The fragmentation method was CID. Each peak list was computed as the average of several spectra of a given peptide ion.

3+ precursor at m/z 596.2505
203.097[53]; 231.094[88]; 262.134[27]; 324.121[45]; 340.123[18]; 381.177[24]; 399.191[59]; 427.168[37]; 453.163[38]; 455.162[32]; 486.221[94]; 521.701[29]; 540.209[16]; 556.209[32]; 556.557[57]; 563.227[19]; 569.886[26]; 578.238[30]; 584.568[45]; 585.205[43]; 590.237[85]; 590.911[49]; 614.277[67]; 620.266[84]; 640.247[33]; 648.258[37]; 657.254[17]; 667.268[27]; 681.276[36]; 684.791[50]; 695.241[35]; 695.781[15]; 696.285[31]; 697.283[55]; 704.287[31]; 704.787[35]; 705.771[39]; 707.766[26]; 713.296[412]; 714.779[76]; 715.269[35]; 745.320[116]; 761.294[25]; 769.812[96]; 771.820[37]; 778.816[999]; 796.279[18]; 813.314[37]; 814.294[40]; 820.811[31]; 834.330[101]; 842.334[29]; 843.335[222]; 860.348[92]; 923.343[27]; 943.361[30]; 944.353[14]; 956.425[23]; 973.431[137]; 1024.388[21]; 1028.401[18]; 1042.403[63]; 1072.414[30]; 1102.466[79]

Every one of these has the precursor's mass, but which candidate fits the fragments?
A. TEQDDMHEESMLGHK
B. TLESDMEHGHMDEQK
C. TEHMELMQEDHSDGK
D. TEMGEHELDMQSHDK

The answer is D. The matched b and y ions number 5 for A, 3 for B, 4 for C and 18 for D.

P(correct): 0.99
Labelled peaks:
262.134 → y2
399.191 → y3
486.221 → y4
614.277 → y5
745.320 → y6
860.348 → y7
973.431 → y8
1102.466 → y9
620.266 → y10^2+
684.791 → y11^2+
713.296 → y12^2+
778.816 → y13^2+
843.335 → y14^2+
231.094 → b2
814.294 → b7
1042.403 → b9
521.701 → b9^2+
820.811 → b14^2+
381.177 → y3-H2O
842.334 → y7-H2O
704.287 → y12-H2O^2+
704.787 → y12-NH3^2+
769.812 → y13-H2O^2+
834.330 → y14-H2O^2+
796.279 → b7-H2O
1024.388 → b9-H2O
203.097 → a2
590.237 → precursor-H2O^3+
324.121 → int GEH
340.123 → int SHD
453.163 → int GEHE
455.162 → int MGEH